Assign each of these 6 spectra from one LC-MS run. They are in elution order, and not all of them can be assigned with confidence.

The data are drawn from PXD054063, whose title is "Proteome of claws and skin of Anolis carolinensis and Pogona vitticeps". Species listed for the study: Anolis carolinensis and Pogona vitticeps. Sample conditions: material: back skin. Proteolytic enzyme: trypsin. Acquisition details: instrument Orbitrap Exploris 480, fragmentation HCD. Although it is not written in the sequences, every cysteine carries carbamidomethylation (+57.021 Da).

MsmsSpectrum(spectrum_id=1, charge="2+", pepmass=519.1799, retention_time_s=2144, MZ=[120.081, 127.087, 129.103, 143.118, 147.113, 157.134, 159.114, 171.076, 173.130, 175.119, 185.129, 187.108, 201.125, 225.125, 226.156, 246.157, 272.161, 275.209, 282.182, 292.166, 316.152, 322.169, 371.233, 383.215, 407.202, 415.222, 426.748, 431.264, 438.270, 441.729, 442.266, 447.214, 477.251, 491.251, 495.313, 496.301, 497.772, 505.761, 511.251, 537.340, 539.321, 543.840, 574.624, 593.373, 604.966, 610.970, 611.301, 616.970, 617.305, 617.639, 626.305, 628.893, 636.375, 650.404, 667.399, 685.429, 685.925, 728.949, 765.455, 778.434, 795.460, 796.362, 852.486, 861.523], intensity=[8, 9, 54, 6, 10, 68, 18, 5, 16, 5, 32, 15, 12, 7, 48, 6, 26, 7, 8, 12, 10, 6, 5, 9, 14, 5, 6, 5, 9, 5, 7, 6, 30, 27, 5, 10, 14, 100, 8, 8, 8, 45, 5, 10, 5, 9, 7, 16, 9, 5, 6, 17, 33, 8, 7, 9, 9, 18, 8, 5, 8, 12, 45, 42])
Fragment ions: -
What it could be: unknown
Several fragments fit a peptide of similar m/z: ALSDIVYKK, charge 2, m/z 518.81; its peaks: y1 (147.113), b2 (185.129), b3 (272.161), y2 (275.209), y3 (438.270), y4 (537.340), y6 (765.455), y7 (852.486)

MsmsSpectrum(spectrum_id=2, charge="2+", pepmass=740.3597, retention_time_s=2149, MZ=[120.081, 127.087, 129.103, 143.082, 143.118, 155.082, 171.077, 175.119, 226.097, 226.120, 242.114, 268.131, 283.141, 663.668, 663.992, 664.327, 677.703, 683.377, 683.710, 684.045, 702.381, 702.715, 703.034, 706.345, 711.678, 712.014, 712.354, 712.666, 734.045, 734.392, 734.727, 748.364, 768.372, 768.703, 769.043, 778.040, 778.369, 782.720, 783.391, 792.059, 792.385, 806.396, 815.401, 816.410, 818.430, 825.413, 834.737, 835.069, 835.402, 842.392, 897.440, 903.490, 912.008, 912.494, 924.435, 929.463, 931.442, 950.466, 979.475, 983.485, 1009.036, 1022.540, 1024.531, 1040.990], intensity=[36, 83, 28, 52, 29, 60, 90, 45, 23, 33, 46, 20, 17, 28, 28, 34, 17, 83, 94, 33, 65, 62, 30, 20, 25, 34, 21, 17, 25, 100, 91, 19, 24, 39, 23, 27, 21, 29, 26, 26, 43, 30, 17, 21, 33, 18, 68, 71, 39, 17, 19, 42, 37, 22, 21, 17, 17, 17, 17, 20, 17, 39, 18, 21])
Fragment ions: -
What it could be: no peptide assigned

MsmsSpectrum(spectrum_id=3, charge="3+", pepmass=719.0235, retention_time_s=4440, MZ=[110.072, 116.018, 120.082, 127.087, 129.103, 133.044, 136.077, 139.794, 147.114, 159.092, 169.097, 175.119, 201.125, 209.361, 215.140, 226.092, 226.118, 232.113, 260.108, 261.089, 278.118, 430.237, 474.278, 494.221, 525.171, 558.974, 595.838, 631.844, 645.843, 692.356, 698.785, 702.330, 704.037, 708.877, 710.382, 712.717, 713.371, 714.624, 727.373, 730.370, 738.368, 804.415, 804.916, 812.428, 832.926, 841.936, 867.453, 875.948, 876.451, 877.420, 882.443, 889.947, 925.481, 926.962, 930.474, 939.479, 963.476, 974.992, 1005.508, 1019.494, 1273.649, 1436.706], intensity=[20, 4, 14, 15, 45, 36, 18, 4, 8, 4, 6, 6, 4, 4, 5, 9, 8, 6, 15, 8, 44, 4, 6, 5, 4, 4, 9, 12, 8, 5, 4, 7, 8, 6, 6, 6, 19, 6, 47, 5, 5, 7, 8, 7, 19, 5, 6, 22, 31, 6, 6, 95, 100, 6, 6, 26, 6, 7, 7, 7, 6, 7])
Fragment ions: y2 +CV (278.118), y7 (702.330), b12²⁺ (645.843), b13²⁺ +Y (727.373), b15²⁺ +PG (804.415), b16²⁺ +G (832.926), b17²⁺ +N (889.947), b18²⁺ +V (939.479), b19²⁺ +C (1019.494), y2-H2O (260.108), b12-NH3 (1273.649), b13-NH3 (1436.706), b18-H2O²⁺ (930.474), imm(F) (120.082), imm(C(cam)) (133.044), imm(Y) (136.077), b15²⁺ M+1 (804.916)
What it could be: {"SGIFGRRGSVCLYPGGNVCV": "fairly confident"}
Error: +1.1 ppm | Protein's organism: Pogona vitticeps | Order not shown by the fragments: S1-L12, P14-G15

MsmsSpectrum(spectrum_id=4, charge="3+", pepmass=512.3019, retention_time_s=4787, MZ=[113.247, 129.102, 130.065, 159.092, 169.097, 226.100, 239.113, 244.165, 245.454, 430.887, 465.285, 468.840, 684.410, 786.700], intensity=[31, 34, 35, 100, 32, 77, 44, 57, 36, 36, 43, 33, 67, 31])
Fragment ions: y2 +PK (244.165), y7 (684.410), b2 +HT (239.113), b4 +II (465.285), y1-H2O (129.102), imm(W) (159.092)
What it could be: {"HTIIISWGGVNIPK": "fairly confident"}
Error: +11.1 ppm | Protein's organism: Pogona vitticeps | Order not shown by the fragments: H1-T2, I5-W7, G8-I12, P13-K14

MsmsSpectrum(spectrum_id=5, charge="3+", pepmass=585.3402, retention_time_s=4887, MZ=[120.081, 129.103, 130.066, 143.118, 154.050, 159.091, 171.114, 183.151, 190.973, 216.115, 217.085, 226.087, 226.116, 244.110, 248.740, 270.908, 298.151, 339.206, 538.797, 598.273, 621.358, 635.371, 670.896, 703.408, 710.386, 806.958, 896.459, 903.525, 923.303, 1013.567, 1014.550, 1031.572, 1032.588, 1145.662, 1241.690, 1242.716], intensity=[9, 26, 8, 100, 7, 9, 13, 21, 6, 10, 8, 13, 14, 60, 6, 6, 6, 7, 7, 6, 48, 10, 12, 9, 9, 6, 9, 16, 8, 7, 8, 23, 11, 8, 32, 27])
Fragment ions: y6 (703.408), y8 +SL (903.525), y9 +Q (1031.572), y11 +PI (1241.690), y11²⁺ (621.358), y12²⁺ +V (670.896), b2 +GI (171.114), y1-H2O (129.103), y9-H2O (1013.567), y9-NH3 (1014.550), a2 (143.118), int(GW-CO) (216.115), int(GW) (244.110), int(PIQ) (339.206), imm(W) (159.091)
What it could be: {"GIGWVPIQSLEVEKAK": "fairly confident"}
Error: +12.2 ppm | Protein's organism: Pogona vitticeps | Order not shown by the fragments: G1-I2, G3-W4, P6-I7, S9-L10, E11-K16

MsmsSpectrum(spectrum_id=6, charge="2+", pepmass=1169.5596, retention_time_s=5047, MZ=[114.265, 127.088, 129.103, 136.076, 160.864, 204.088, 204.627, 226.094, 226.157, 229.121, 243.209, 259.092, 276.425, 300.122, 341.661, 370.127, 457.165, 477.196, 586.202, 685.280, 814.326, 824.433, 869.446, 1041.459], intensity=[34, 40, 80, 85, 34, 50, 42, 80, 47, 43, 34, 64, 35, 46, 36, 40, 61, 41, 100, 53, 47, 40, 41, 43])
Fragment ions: -
What it could be: unknown